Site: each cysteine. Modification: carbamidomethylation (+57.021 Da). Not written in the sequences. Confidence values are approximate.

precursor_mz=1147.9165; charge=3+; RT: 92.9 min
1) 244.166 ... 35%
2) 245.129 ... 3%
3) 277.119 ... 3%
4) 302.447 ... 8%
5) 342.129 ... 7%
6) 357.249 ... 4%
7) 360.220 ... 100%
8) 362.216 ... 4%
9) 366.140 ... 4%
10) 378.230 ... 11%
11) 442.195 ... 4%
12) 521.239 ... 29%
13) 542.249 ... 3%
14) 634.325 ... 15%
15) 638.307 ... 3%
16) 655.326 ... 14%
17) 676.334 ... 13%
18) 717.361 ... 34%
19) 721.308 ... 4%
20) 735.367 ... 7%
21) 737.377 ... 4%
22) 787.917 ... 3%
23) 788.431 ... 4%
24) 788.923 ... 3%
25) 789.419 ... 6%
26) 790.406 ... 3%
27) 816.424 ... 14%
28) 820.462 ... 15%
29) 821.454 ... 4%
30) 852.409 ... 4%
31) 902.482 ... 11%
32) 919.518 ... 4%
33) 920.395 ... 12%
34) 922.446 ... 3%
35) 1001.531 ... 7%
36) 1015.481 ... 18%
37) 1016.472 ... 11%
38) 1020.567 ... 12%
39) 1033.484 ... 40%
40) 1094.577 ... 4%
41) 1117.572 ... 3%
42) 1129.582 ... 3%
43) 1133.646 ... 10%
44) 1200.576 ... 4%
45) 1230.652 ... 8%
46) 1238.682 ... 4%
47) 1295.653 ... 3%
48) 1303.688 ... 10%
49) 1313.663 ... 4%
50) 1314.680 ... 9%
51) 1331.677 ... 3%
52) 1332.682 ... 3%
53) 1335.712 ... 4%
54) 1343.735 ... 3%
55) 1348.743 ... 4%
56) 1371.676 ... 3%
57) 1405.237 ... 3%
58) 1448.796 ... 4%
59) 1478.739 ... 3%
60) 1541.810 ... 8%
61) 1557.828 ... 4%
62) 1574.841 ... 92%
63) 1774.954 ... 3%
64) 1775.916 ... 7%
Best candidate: YSQPEDSLIPFFEITVPESQLTVSQFTLPK isolated at M+1
Certainty: 0.80
Next best: none
Matched peaks:
244.166	y2
357.249	y3
820.462	y7
919.518	y8
1020.567	y9
1133.646	y10
1348.743	y12
1574.841	y14
787.917	y14++
1774.954	y16
920.395	b8
1033.484	b9
902.482	y8-NH3
1557.828	y14-NH3
1015.481	b9-H2O
1016.472	b9-NH3
245.129	internal PF
277.119	internal FE
342.129	internal PED
442.195	internal SQPE
521.239	internal PFFE
634.325	internal PFFEI
655.326	internal PEDSLI
735.367	internal PFFEIT

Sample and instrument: Organism(s): Homo sapiens. Proteolysis was carried out with trypsin. Spectra were acquired on Q Exactive HF.